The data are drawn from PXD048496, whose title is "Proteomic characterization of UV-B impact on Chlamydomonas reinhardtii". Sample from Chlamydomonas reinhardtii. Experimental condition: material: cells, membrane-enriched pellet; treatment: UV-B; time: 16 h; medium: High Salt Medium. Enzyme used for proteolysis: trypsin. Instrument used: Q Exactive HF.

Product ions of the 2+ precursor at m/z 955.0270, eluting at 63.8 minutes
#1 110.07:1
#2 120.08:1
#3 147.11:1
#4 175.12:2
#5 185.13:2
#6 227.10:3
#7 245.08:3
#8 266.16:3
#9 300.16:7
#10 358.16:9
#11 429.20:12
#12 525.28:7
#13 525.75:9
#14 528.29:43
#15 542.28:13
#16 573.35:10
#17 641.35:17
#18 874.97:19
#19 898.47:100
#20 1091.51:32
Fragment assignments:
147.11,y1 +K
528.29,y4 +PFH
898.47,y8
185.13,b2 +AL
300.16,b3 +D
429.20,b4 +E
542.28,b5 +L
641.35,b6 +V
266.16,y2-H2O
245.08,int(DE)
110.07,Imm-H
120.08,Imm-F
Potential peptides:
1) ALDELVITGVPTTAPFHK, probability 90%
Modified residues: none
Calculated mass: 1908.0357 Da
Mass error: +2.0 ppm
Backbone bonds with an ion: 8 of 17
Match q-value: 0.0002
Neutral mass: 1908.039 Da
Residues whose order the peaks leave open: A1-L2, I7-V10, P11-A14, P15-H17